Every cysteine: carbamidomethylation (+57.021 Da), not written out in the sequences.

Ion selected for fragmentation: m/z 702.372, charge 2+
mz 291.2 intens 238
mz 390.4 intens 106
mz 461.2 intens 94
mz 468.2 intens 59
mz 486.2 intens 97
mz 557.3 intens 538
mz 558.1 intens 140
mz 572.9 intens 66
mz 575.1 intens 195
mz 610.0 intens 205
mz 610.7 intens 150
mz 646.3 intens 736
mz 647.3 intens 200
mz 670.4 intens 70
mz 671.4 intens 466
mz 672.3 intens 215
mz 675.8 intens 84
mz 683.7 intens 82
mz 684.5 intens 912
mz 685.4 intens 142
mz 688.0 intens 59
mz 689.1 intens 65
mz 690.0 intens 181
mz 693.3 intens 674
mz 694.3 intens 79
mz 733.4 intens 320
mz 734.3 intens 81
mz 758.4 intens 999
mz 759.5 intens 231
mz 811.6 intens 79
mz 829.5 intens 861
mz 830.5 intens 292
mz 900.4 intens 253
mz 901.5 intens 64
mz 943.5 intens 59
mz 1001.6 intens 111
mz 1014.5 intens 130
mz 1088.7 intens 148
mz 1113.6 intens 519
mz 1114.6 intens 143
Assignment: [+42.0106]-SSVSTAASPIAVGSK - 0.99
Modifications: acetylation on the N-terminus
Chemical formula: C59H102N16O23
Share of listed intensity explained: 74%
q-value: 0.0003
Species: Ceratopteris richardii
Observed mass: 1402.729 Da
Stretches of unproven order: S1-V3, P9-I10, G13-K15
Assignments: 291.2 (y3); 390.4 (y4); 461.2 (y5); 486.2 (b5-H2O); 557.3 (b6-H2O); 558.1 (b6-H2O iso1); 646.3 (b7); 647.3 (b7 iso1); 671.4 (y7); 672.3 (y7 iso1); 693.3 (precursor-H2O 2+); 733.4 (b8); 734.3 (b8 iso1); 758.4 (y8); 759.5 (y8 iso1); 811.6 (y9-H2O); 829.5 (y9); 900.4 (y10); 901.5 (y10 iso1); 943.5 (b10); 1001.6 (y11); 1014.5 (b11); 1088.7 (y12); 1113.6 (b12); 1114.6 (b12 iso1)

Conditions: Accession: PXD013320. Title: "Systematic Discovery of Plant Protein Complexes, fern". Taxon: Ceratopteris richardii. Conditions of this sample: run type: fraction series; material: frond extract; extract: native extract, size exclusion chromatography. The protease used was trypsin. Mass spectrometer used: Orbitrap Fusion. Expect fragment mass errors of up to 0.5 m/z.